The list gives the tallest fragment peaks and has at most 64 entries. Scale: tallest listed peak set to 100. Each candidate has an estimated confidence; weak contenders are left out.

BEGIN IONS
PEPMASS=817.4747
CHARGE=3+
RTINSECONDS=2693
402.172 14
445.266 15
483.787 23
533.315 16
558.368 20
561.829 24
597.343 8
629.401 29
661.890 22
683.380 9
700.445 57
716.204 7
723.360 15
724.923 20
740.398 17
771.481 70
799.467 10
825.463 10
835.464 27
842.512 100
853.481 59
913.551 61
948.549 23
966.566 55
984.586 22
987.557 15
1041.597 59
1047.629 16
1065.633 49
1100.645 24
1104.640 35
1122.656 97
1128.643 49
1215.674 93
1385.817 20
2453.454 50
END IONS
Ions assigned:
y5	558.368
y6	629.401
b6	683.380
y7	700.445
b7	740.398
y8	771.481
y18^2+	799.467
b8-H2O	835.464
y9	842.512
b8	853.481
y10	913.551
b9-H2O	948.549
b9	966.566
y11	984.586
b10-H2O	1047.629
b10	1065.633
b11-H2O	1104.640
b11	1122.656
y13	1128.643
y14	1215.674
Possible peptides:
#1 QLALQEGLLVGISSGAAAAAAIQVAK, high
Chemical formula: C108H188N30O34; Theoretical neutral mass: 2449.3904 Da; Error: +4.8 ppm; Cleavages seen: 15 of 25; Protein: Cysteine synthase, chloroplastic/chromoplastic (OASB, P47999); Order taken from the database: Q1-E6, S14-G15, I22-K26

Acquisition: This sample is of Arabidopsis thaliana origin. Conditions of this sample: strain: Col-0; time: 2.5 weeks growth; medium: soil, 16 hour photoperiod. Digested with trypsin. Measured on Q Exactive.